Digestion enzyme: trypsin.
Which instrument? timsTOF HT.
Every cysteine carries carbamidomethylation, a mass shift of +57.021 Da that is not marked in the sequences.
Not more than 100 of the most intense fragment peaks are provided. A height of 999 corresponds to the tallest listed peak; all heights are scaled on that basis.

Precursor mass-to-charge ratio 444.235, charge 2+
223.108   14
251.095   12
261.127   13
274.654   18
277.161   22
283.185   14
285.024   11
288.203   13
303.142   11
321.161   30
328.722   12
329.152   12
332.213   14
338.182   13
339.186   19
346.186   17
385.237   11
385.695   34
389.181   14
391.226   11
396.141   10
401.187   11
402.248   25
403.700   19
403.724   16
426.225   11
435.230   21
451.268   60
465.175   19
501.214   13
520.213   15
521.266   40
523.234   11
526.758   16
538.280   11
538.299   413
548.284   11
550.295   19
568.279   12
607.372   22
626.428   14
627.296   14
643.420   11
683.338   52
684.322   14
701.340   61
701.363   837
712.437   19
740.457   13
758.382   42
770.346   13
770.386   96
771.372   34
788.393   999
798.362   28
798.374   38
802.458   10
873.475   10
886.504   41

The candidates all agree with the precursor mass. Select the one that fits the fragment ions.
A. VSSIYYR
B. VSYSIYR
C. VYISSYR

B
Ion types: b and y; matched: 4 for A, 6 for B and 3 for C.

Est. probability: 99%
Peaks accounted for: 338.18 = y2, 451.27 = y3, 538.30 = y4, 701.36 = y5, 788.39 = y6, 550.30 = b5, 321.16 = y2-17, 521.27 = y4-17, 770.39 = y6-18, 771.37 = y6-17, 385.70 = y6-18(2+), 435.23 = precursor-18(2+)